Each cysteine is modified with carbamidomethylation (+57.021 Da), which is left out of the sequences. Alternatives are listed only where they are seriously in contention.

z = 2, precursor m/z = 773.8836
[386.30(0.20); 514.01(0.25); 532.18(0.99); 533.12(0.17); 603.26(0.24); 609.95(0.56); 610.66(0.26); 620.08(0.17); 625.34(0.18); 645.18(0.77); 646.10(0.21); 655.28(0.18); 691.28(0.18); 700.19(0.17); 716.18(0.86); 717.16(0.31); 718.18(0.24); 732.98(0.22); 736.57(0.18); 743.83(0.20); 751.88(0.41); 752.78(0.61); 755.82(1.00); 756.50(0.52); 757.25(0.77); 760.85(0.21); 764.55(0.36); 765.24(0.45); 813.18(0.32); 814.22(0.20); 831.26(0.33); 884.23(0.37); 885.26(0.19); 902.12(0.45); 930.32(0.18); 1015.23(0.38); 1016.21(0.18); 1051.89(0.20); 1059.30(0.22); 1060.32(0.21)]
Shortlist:
1. EASAEETLAIEQQK | very likely
Elemental formula: C64H107N17O27
Mass error: +0.3 ppm
Matched intensity: 49%
Protein: Uncharacterized protein (KP509_34G055000, A0A8T2QK62)
Position in protein: 6456-6469
Organism: Ceratopteris richardii
Measured neutral mass: 1545.753 Da
Order taken from the database: E1-E5, T7-L8, E11-K14
Peak annotations: 532.18 [y4], 645.18 [y5], 716.18 [y6], 930.32 [y8], 1059.30 [y9], 831.26 [b8], 902.12 [b9], 1015.23 [b10], 514.01 [y4-H2O], 813.18 [b8-H2O], 884.23 [b9-H2O], 700.19 [b7-H2O or y13-H2O++], 764.55 [p-H2O++], 533.12 [y4 13C], 646.10 [y5 13C], 717.16 [y6 13C], 814.22 [b8-H2O 13C], 885.26 [b9-H2O 13C], 1016.21 [b10 13C]

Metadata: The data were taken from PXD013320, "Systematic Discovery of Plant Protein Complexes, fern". organism=Ceratopteris richardii. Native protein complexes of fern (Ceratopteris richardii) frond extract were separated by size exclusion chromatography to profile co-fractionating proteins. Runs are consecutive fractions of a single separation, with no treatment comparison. Enzyme: trypsin. Instrument for these spectra: Orbitrap Fusion. The fragment scans are low resolution (about ±0.5 m/z).